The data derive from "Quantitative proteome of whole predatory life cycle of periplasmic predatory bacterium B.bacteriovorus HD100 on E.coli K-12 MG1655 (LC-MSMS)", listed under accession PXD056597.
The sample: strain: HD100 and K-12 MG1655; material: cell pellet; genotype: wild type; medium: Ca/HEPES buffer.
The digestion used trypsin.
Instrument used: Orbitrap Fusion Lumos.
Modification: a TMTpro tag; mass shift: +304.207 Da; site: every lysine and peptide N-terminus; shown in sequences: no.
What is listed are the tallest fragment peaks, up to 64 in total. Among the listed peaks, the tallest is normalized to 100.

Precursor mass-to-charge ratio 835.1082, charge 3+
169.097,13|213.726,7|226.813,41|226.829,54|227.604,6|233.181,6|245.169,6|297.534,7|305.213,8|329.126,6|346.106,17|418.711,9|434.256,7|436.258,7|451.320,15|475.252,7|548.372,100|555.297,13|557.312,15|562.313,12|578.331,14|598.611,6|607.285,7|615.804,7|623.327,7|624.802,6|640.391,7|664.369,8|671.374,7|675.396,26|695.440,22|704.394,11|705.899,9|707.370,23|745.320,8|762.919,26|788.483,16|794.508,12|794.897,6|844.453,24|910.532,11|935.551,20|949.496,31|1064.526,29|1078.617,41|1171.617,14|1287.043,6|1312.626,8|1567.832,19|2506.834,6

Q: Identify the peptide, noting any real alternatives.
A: MAAEEIDM[Oxidation]TLPAFSQPK
ID confidence: near certain
Alternative assignments: -

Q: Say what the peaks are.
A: {"305.213": "whole tag", "436.258": "b1+", "451.320": "y1+", "548.372": "y2+", "578.331": "b3+", "707.370": "b4+", "910.532": "y5+", "949.496": "b6+", "1064.526": "b7+", "1078.617": "y7+", "1312.626": "b9+"}

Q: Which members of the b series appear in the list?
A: b1, b3, b4, b6, b7 and b9.

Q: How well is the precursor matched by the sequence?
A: From the calculated m/z, 835.1071, an error of +1.3 ppm follows.